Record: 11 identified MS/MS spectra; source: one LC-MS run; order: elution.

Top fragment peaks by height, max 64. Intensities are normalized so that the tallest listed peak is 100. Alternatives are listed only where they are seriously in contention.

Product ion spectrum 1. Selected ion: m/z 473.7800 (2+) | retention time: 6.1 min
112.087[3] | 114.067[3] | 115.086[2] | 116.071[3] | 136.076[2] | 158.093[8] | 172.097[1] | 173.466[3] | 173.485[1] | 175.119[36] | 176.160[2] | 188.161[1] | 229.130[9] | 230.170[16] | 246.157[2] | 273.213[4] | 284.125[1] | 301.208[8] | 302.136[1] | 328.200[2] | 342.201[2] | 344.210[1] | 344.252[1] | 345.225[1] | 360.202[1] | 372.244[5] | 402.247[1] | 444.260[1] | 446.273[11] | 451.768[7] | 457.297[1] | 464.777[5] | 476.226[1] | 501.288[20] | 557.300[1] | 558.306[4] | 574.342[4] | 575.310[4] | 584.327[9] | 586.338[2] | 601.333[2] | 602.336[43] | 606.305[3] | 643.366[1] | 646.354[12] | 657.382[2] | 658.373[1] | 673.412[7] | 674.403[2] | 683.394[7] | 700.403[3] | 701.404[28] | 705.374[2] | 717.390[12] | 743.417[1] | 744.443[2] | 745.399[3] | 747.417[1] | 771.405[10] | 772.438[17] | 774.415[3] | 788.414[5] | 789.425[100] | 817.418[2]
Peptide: [+229.1629]-AAETVAR
Confidence in the match: 0.99
Also possible: none in contention
Mods: a TMT 6/10/11-plex tag on the N-terminus
Formula: C37[13C]4H72N11[15N]O13
Explained intensity: 58%
Bond coverage: 6 of 6
Protein: Small ribosomal subunit protein uS11c (rps11, Q7YKX3)
Protein positions: 67-73
Protein's organism: Chlamydomonas reinhardtii
Order taken from the database: none
Peak annotations: y1 +R = 175.119, y2 +A = 246.157, y3 +V = 345.225, y4 +T = 446.273, y5 +E = 575.310, y6 +A = 646.354, b1 +[+229.1629]-A = 301.208, b2 +A = 372.244, b3 +E = 501.288, b4 +T = 602.336, b5 +V = 701.404, b6 +A = 772.438, y1-17 = 158.093, y2-17 = 229.130, y3-17 = 328.200, y5-18 = 557.300, b4-18 = 584.327, b5-18 = 683.394, a1 = 273.213, a2 = 344.252, a4 = 574.342, a5 = 673.412, a6 = 744.443, precursor-18^2+ = 464.777, AET-18 internal = 284.125, AET internal = 302.136, imm R-17 = 112.087, tag ion = 230.170

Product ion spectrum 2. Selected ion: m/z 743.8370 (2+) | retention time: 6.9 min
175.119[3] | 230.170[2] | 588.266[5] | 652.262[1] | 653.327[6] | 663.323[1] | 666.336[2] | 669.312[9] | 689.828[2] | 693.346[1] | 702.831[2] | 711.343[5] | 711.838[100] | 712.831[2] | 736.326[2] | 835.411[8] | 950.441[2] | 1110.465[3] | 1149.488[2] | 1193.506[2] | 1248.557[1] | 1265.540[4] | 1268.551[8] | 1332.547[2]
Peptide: [+229.1629]-M[+15.9949]C[+57.0215]DATGTC[+57.0215]AVR
Confidence in the match: 0.90
Also possible: none in contention
Mods: a TMT 6/10/11-plex tag on the N-terminus, oxidation on M1, carbamidomethylation on C2 and carbamidomethylation on C8
Formula: C54[13C]4H100N17[15N]O21S3
Explained intensity: 74%
Bond coverage: 5 of 10
Protein: Peptidase M11 gametolysin domain-containing protein (CHLRE_06g278165v5, A0A2K3DP12)
Protein positions: 425-435
Protein's organism: Chlamydomonas reinhardtii
Order taken from the database: A4-T5, G6-V10
Peak annotations: y1 +R = 175.119, y6 = 663.323, y8 +AT = 835.411, y9 +D = 950.441, y10 +C[+57.0215] = 1110.465, b3 +[+229.1629]-M[+15.9949]C[+57.0215]D = 652.262, b3-64 = 588.266, b9-64 = 1149.488, b10-64 = 1248.557, precursor-64^2+ = 711.838, tag ion = 230.170

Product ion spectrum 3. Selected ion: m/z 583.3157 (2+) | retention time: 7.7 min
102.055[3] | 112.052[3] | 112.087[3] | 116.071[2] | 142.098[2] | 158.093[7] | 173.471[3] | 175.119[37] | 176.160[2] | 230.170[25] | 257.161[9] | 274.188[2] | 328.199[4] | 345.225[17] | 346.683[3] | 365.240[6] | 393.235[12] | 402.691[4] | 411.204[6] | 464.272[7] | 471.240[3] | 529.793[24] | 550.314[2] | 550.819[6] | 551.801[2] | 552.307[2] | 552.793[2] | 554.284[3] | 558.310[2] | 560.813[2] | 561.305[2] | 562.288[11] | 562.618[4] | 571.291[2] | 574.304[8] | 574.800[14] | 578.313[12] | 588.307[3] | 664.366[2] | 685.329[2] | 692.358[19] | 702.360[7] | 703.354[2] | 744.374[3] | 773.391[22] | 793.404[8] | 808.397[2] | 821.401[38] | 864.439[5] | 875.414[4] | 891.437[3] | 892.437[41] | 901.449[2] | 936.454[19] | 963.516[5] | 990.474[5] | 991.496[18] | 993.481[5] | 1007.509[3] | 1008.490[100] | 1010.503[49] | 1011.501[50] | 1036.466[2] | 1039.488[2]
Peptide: [+229.1629]-YANNEAVR
Confidence in the match: 0.90
Also possible: none in contention
Mods: a TMT 6/10/11-plex tag on the N-terminus
Formula: C47[13C]4H81N14[15N]O16
Explained intensity: 50%
Bond coverage: 7 of 7
Protein: RNA-editing substrate-binding complex 6 protein domain-containing protein (CHLRE_09g386200v5, A0A2K3DCD9)
Protein positions: 260-267
Protein's organism: Chlamydomonas reinhardtii
Order taken from the database: none
Peak annotations: y1 +R = 175.119, y2 +V = 274.188, y3 +A = 345.225, y5 +NE = 588.307, y6 +N = 702.360, y7 +A = 773.391, b1 +[+229.1629]-Y = 393.235, b2 +A = 464.272, b3 +N = 578.313, b4 +N = 692.358, b5 +E = 821.401, b6 +A = 892.437, b7 +V = 991.496, y1-17 = 158.093, y2-17 = 257.161, y3-17 = 328.199, y6-17 = 685.329, b6-17 = 875.414, a1 = 365.240, a3 = 550.314, a4 = 664.366, a5 = 793.404, a6 = 864.439, a7 = 963.516, precursor-18^2+ = 574.304, precursor-17^2+ = 574.800, imm E = 102.055, imm R-17 = 112.087, tag ion = 230.170

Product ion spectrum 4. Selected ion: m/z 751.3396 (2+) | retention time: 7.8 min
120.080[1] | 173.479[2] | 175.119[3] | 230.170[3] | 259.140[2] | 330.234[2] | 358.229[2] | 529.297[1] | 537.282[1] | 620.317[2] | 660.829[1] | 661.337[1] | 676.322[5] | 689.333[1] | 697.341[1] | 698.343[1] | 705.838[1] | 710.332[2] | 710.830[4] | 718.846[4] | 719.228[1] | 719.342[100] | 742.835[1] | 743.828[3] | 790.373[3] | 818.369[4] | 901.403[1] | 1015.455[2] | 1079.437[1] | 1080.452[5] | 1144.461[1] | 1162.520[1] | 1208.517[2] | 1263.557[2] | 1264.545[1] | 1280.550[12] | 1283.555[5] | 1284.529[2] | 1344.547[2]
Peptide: [+229.1629]-QGNC[+57.0215]EM[+15.9949]GGFTR
Confidence in the match: 0.90
Also possible: none in contention
Mods: a TMT 6/10/11-plex tag on the N-terminus, carbamidomethylation on C4 and oxidation on M6
Formula: C57[13C]4H97N18[15N]O21S2
Explained intensity: 74%
Bond coverage: 7 of 10
Protein: Uncharacterized protein (CHLRE_01g032600v5, A0A2K3E6U0)
Protein positions: 262-272
Protein's organism: Chlamydomonas reinhardtii
Order taken from the database: G2-N3, F9-T10
Peak annotations: y1 +R = 175.119, y5 = 537.282, y10 = 1144.461, b1 +[+229.1629]-Q = 358.229, b3 +GN = 529.297, b4 +C[+57.0215] = 689.333, b5 +E = 818.369, b8 +M[+15.9949]GG = 1079.437, y2-17 = 259.140, y6-64 = 620.317, y10-64 = 1080.452, b6-64 = 901.403, b8-64 = 1015.455, b9-64 = 1162.520, b9-18 = 1208.517, a1 = 330.234, a4 = 661.337, a5 = 790.373, precursor-64^2+ = 719.342, precursor-17^2+ = 742.835, imm F = 120.080, tag ion = 230.170

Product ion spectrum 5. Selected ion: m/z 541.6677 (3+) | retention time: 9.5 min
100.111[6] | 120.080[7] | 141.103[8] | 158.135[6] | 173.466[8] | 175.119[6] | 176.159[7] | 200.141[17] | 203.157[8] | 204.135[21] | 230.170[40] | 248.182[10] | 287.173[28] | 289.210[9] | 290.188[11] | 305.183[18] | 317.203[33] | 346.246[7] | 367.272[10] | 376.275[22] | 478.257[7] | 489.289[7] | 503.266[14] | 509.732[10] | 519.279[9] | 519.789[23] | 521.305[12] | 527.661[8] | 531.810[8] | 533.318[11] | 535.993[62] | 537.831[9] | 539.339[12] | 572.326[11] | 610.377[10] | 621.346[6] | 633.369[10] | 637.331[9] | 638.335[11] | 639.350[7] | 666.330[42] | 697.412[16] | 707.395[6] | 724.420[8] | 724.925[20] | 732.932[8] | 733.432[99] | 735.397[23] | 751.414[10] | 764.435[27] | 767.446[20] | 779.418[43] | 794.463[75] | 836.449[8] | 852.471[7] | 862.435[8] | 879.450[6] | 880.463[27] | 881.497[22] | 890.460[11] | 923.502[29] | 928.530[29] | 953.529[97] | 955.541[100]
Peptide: [+229.1629]-YRPEDK[+229.1629]K[+229.1629]
Confidence in the match: 0.85
Also possible: something unlisted, probability 0.15
Mods: a TMT 6/10/11-plex tag on the N-terminus, a TMT 6/10/11-plex tag on K6 and a TMT 6/10/11-plex tag on K7
Formula: C65[13C]12H126N15[15N]3O19
Explained intensity: 12%
Bond coverage: 3 of 6
Protein: 60S ribosomal protein L7a (CHLRE_12g529651v5, A0A2K3D4Q4)
Protein positions: 32-38
Protein's organism: Chlamydomonas reinhardtii
Order taken from the database: Y1-R2, P3-D5
Peak annotations: y1 +K[+229.1629] = 376.275, y2^2+ +K[+229.1629] = 367.272, y5^2+ +PED = 537.831, b5 = 890.460, precursor-17^3+ = 535.993, tag ion = 230.170

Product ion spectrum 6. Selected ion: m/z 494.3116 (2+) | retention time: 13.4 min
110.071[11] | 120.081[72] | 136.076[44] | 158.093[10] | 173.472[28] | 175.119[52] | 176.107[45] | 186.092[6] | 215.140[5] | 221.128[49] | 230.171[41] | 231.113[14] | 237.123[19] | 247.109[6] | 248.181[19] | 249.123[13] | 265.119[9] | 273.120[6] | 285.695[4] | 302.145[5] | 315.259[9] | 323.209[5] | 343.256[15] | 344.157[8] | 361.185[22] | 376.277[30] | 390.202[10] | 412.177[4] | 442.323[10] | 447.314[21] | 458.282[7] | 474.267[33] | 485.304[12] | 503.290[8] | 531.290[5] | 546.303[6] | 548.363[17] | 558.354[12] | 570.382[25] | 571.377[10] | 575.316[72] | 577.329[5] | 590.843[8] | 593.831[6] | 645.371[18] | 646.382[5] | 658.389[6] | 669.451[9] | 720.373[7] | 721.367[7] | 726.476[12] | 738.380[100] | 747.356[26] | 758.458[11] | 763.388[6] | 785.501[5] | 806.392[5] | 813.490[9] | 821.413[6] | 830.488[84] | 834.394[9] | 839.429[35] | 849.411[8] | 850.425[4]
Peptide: [+229.1629]-LVQVGSR
Confidence in the match: 0.99
Also possible: none in contention
Mods: a TMT 6/10/11-plex tag on the N-terminus
Formula: C40[13C]4H79N12[15N]O12
Explained intensity: 19%
Bond coverage: 6 of 6
Protein: Uncharacterized protein (CHLRE_06g280900v5, A8J213)
Protein positions: 212-218
Protein's organism: Chlamydomonas reinhardtii
Order taken from the database: none
Peak annotations: y1 +R = 175.119, y5 = 546.303, y6 +V = 645.371, b1 +[+229.1629]-L = 343.256, b2 +V = 442.323, b3 +Q = 570.382, b4 +V = 669.451, b5 +G = 726.476, y1-17 = 158.093, y3-17 = 302.145, a1 = 315.259, precursor-18^2+ = 485.304, tag ion = 230.171

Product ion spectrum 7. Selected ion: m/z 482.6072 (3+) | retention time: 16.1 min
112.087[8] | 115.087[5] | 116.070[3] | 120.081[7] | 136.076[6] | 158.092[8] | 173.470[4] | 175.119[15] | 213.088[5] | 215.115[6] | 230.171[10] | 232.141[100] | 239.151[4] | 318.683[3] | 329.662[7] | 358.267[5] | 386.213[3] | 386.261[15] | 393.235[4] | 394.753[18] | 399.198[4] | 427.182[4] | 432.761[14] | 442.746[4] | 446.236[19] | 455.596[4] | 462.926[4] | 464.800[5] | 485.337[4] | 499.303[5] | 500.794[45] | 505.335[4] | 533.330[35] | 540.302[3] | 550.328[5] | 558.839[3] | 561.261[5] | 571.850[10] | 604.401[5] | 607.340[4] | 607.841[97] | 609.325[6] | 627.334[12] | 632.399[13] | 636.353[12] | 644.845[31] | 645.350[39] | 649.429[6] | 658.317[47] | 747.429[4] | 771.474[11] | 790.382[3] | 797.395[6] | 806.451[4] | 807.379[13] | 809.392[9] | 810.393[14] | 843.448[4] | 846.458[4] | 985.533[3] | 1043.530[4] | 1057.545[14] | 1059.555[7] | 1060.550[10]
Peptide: [+229.1629]-GVFVRPDVDGR
Confidence in the match: 0.99
Also possible: none in contention
Mods: a TMT 6/10/11-plex tag on the N-terminus
Formula: C61[13C]4H105N18[15N]O18
Explained intensity: 67%
Bond coverage: 9 of 10
Order taken from the database: G1-V2
Peak annotations: y1 +R = 175.119, y2 +G = 232.141, y4 +VD = 446.236, y5 +D = 561.261, y6 +P = 658.317, y6^2+ = 329.662, y9 +FVR = 1060.550, b2 +[+229.1629]-GV = 386.261, b3 +F = 533.330, b4 +V = 632.399, b5^2+ +R = 394.753, b7^2+ +PD = 500.794, b8^2+ +V = 550.328, b9^2+ +D = 607.841, b10^2+ +G = 636.353, y1-17 = 158.092, y2-17 = 215.115, y7-17 = 797.395, y7-17^2+ = 399.198, y9-17 = 1043.530, b5-17 = 771.474, a2 = 358.267, a3 = 505.335, a4 = 604.401, PD internal = 213.088, PDVD internal = 427.182, imm R-17 = 112.087, imm F = 120.081, tag ion = 230.171

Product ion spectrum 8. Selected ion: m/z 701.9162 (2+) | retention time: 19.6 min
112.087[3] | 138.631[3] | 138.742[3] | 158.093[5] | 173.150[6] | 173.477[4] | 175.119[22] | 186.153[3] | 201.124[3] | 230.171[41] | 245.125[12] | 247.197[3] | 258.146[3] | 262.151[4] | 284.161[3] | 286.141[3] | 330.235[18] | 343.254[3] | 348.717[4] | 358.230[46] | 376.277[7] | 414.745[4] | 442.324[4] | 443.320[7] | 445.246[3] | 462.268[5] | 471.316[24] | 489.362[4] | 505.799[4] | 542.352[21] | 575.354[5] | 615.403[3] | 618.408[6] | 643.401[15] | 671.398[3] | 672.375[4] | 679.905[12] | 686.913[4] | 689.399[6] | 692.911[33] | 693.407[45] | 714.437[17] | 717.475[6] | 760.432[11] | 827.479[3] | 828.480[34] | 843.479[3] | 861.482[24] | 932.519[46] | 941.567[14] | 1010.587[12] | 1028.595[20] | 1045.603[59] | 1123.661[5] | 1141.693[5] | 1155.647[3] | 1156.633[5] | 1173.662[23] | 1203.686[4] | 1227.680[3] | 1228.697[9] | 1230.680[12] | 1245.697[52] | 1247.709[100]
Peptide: [+229.1629]-QLATANLSLSR
Confidence in the match: 0.99
Also possible: none in contention
Mods: a TMT 6/10/11-plex tag on the N-terminus
Formula: C57[13C]4H108N17[15N]O19
Explained intensity: 65%
Bond coverage: 10 of 10
Protein: Uncharacterized protein (CHLRE_08g362550v5, A8J4D6)
Protein positions: 208-218
Protein's organism: Chlamydomonas reinhardtii
Order taken from the database: none
Peak annotations: y1 +R = 175.119, y2 +S = 262.151, y4 +SL = 462.268, y5 +L = 575.354, y6 +N = 689.399, y7 +A = 760.432, y8 +T = 861.482, y9 +A = 932.519, y10 +L = 1045.603, b1 +[+229.1629]-Q = 358.230, b2 +L = 471.316, b3 +A = 542.352, b4 +T = 643.401, b5 +A = 714.437, b6 +N = 828.480, b7 +L = 941.567, b8 +S = 1028.595, b9 +L = 1141.693, y1-17 = 158.093, y2-17 = 245.125, y4-17 = 445.246, y6-17 = 672.375, y8-18 = 843.479, b8-18 = 1010.587, b9-18 = 1123.661, a1 = 330.235, a2 = 443.320, a4 = 615.403, precursor-18^2+ = 692.911, precursor-17^2+ = 693.407, LS internal = 201.124, imm R-17 = 112.087, tag ion = 230.171

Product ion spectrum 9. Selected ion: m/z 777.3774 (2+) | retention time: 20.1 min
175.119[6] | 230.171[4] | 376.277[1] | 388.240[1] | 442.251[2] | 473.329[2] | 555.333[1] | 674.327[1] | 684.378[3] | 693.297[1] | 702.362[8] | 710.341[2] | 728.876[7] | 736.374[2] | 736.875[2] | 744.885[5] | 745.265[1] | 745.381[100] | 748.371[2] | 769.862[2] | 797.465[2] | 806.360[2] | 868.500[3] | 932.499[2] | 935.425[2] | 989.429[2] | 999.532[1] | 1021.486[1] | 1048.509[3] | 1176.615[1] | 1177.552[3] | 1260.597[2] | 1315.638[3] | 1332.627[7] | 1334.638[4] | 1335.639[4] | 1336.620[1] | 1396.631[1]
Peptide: [+229.1629]-M[+15.9949]ELELAMNSDR
Confidence in the match: 0.90
Also possible: none in contention
Mods: a TMT 6/10/11-plex tag on the N-terminus and oxidation on M1
Formula: C60[13C]4H109N16[15N]O23S2
Explained intensity: 70%
Bond coverage: 7 of 10
Protein: Fibrocystin-L (CHLRE_07g340450v5, A0A2K3DKH4)
Protein positions: 600-610
Protein's organism: Chlamydomonas reinhardtii
Order taken from the database: M7-D10
Peak annotations: y1 +R = 175.119, y6 = 693.297, y8 +EL = 935.425, y9 +L = 1048.509, y10 +E = 1177.552, b4 = 748.371, b6 +LA = 932.499, b2-64 = 442.251, b3-64 = 555.333, b4-64 = 684.378, b5-64 = 797.465, b6-64 = 868.500, b7-64 = 999.532, b10-64 = 1315.638, precursor-64^2+ = 745.381, tag ion = 230.171

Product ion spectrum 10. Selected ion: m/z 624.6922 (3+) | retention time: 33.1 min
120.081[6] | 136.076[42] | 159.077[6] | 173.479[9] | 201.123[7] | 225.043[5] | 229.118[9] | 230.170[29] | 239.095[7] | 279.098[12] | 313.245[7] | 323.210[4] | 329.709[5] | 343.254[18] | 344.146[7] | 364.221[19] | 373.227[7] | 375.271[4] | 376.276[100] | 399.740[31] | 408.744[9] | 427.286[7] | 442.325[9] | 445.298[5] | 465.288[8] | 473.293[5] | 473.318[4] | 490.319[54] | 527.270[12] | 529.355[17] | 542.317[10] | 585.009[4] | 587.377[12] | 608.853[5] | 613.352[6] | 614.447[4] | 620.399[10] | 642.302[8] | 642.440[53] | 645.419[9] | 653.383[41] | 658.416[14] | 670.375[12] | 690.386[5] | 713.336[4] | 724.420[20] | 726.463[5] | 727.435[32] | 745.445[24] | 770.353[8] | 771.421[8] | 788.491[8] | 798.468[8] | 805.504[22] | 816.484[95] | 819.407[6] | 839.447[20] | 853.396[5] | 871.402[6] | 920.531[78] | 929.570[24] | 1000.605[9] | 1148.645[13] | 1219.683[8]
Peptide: [+229.1629]-LVSLYDLDAYNK[+229.1629]
Confidence in the match: 0.99
Also possible: none in contention
Mods: a TMT 6/10/11-plex tag on the N-terminus and a TMT 6/10/11-plex tag on K12
Formula: C81[13C]8H140N16[15N]2O25
Explained intensity: 54%
Bond coverage: 11 of 11
Order taken from the database: none
Peak annotations: y1 +K[+229.1629] = 376.276, y2 +N = 490.319, y3 +Y = 653.383, y4 +A = 724.420, y5 +D = 839.447, b1 +[+229.1629]-L = 343.254, b2 +V = 442.325, b3 +S = 529.355, b4 +L = 642.440, b5 +Y = 805.504, b6 +D = 920.531, b8 +LD = 1148.645, b9 +A = 1219.683, y2-17 = 473.293, a4 = 614.447, SL internal = 201.123, DL internal = 229.118, YD internal = 279.098, DLD internal = 344.146, imm Y = 136.076, tag ion = 230.170

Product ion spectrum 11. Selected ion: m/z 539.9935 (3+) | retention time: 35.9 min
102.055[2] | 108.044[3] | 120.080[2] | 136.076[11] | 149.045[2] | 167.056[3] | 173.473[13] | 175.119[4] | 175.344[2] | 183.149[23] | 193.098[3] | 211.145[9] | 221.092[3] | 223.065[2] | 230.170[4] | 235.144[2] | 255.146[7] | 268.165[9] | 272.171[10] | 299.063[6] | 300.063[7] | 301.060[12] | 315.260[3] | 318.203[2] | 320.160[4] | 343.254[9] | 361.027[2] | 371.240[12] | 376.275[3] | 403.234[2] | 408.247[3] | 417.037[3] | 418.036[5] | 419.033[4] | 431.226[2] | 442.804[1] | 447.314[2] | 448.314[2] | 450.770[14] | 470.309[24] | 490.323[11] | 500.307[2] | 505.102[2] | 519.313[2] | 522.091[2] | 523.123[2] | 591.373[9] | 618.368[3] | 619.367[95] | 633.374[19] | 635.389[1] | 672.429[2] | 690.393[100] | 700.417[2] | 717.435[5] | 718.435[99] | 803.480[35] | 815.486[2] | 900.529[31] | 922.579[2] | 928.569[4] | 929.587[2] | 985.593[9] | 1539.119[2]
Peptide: [+229.1629]-IFEVPLGYVVPR
Confidence in the match: 0.99
Also possible: none in contention
Mods: a TMT 6/10/11-plex tag on the N-terminus
Formula: C76[13C]4H125N16[15N]O18
Explained intensity: 85%
Bond coverage: 11 of 11
Protein: Cytochrome c oxidase subunit (COX90, Q8LK22)
Protein positions: 22-33
Protein's organism: Chlamydomonas reinhardtii
Order taken from the database: none
Peak annotations: y1 +R = 175.119, y2 +P = 272.171, y3 +V = 371.240, y4 +V = 470.309, y5 +Y = 633.374, y6 +G = 690.393, y7 +L = 803.480, y8 +P = 900.529, y8^2+ = 450.770, y9^2+ +V = 500.307, b1 +[+229.1629]-I = 343.254, b2 +F = 490.323, b3 +E = 619.367, b4 +V = 718.435, b5 +P = 815.486, b6 +L = 928.569, b7 +G = 985.593, y2-17 = 255.146, b4-18 = 700.417, a1 = 315.260, a3 = 591.373, PL-28 internal = 183.149, GY-28 internal = 193.098, PL internal = 211.145, GY internal = 221.092, PLG internal = 268.165, GYV internal = 320.160, PLGY internal = 431.226, imm E = 102.055, imm F = 120.080, imm Y = 136.076, tag ion = 230.170

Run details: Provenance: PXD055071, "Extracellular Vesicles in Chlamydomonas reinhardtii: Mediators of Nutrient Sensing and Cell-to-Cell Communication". Species sampled: Chlamydomonas reinhardtii. Cells grown in TAP or nitrogen-free TAP under continuous light at 25 °C; extracellular vesicles isolated from culture medium and proteins analysed by LC-MS/MS on an Orbitrap Fusion. The sample: material: extracellular vesicles from culture medium. Digestion of the proteins employed trypsin. Which instrument and fragmentation? Orbitrap Fusion and HCD.